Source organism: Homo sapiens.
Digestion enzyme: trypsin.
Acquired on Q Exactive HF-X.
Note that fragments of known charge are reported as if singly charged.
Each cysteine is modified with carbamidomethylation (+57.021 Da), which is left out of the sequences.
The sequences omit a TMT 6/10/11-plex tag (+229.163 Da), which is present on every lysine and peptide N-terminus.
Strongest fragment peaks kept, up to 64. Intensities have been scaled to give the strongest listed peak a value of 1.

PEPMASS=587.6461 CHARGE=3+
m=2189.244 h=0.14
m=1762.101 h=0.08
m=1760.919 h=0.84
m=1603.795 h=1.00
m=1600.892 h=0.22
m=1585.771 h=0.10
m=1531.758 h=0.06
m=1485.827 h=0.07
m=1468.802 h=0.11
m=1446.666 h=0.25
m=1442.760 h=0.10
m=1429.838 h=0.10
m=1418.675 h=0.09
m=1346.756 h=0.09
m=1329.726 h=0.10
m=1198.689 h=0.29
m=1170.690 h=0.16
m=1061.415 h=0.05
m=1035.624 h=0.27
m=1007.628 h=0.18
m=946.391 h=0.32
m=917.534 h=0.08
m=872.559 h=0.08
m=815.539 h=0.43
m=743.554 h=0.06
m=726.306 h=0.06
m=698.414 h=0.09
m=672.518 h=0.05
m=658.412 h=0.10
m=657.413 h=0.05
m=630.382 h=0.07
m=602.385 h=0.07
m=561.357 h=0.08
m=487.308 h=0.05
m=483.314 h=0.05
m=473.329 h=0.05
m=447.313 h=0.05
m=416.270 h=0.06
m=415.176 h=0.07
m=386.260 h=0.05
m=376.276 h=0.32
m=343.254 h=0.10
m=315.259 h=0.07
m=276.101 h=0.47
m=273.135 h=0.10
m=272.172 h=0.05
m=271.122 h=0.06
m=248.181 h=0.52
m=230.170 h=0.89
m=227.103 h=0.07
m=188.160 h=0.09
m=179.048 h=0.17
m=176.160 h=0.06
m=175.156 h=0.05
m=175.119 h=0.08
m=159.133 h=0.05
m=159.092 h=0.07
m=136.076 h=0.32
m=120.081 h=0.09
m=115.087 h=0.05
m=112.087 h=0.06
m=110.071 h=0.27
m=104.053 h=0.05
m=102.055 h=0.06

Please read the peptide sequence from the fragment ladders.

Precursor at m/z 587.6461 and 3+, hence neutral mass 1759.916 Da.

The y ions, taken from the C-terminus, build up from water plus a proton (19.018):
y1 179.048: +160.030 = C(+57.02)
y2 276.101: +97.053 = P
y 726.306: +450.205 = a stretch of undetermined residues
y 946.391: +220.085 = a gap (could be G + Y, in either order)
y 1061.415: +115.024 = D
y 1418.675: +357.260 = K(+229.16)
Last y ion to MH+: 342.25 = L/I with the terminal +229.16

The b ladder begins at 1.007 (a proton) and is read from the N-terminus:
b1 343.254: +342.247 = L/I with the terminal +229.16
b3 815.539: +472.285 = a gap (could be D + K(+229.16), in either order)
b4 872.559: +57.020 = G
b5 1035.624: +163.065 = Y
b6 1198.689: +163.065 = Y
b7 1329.726: +131.037 = M
b8 1485.827: +156.101 = R
Delta mass, final b ion to full peptide (MH+ minus water): 257.09 = a gap (could be C(+57.02) + P, or E + Q, in either order)

Spectrum assigned to LKDGYYMRPC (calc. 1759.916 Da). Note that the steps do not separate L from I.

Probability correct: 99%
Peak identities: 104.053 imm(M); 112.087 imm(R-NH3); 136.076 imm(Y); 179.048 y1; 230.170 cleaved tag; 276.101 y2; 315.259 a1; 343.254 b1; 415.176 y3-NH3; 672.518 a2; 726.306 y5; 815.539 b3; 872.559 b4; 946.391 y7; 1007.628 a5; 1035.624 b5; 1061.415 y8; 1170.690 a6; 1198.689 b6; 1329.726 b7; 1418.675 y9; 1468.802 b8-NH3; 1485.827 b8; 1760.919 parent